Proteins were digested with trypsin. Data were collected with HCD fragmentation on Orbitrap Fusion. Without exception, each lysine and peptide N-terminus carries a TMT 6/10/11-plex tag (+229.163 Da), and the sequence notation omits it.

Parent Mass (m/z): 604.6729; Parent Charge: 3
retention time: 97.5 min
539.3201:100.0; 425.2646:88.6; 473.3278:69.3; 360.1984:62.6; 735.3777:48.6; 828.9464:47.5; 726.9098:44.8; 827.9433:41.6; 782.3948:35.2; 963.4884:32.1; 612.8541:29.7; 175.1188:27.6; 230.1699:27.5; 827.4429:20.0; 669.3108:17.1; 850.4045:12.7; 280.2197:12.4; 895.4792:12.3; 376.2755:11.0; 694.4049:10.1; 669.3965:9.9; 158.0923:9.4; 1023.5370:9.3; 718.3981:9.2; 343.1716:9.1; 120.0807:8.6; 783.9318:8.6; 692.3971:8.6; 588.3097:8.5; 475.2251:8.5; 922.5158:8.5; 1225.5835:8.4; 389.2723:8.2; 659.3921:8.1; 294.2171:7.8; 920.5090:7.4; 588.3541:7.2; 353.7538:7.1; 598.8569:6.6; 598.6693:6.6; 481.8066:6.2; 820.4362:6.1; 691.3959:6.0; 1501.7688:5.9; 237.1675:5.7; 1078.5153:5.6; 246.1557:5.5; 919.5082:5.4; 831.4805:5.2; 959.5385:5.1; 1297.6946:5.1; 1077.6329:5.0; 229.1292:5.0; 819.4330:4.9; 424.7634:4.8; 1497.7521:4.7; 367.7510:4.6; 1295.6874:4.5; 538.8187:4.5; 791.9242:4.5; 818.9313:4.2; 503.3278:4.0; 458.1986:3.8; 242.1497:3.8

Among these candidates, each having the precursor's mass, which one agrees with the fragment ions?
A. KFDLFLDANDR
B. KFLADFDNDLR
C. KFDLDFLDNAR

C, sequence KFDLDFLDNAR. b and y ions matched in the spectrum: 11 for A, 5 for B and 20 for C.

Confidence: almost certain
Peak assignments:
y1 +R: 175.12
y2 +A: 246.16
y3 +N: 360.20
y4 +D: 475.23
y5 +L: 588.31
y6 +F: 735.38
y7 +D: 850.40
y8 +L: 963.49
y9 +D: 1078.52
y10 +F: 1225.58
b1^2 +K: 294.22
b2^2 +F: 367.75
b3^2 +D: 425.26
b4^2 +L: 481.81
b5 +D: 1077.63
b5^2: 539.32
b6^2 +F: 612.85
b7^2 +L: 669.40
b8^2 +D: 726.91
b9^2 +N: 783.93
y1-NH3: 158.09
y2-NH3: 229.13
y3-NH3: 343.17
y4-NH3: 458.20
b8-NH3^2: 718.40
precursor-H2O^3: 598.67
imm(F): 120.08
tag ion: 230.17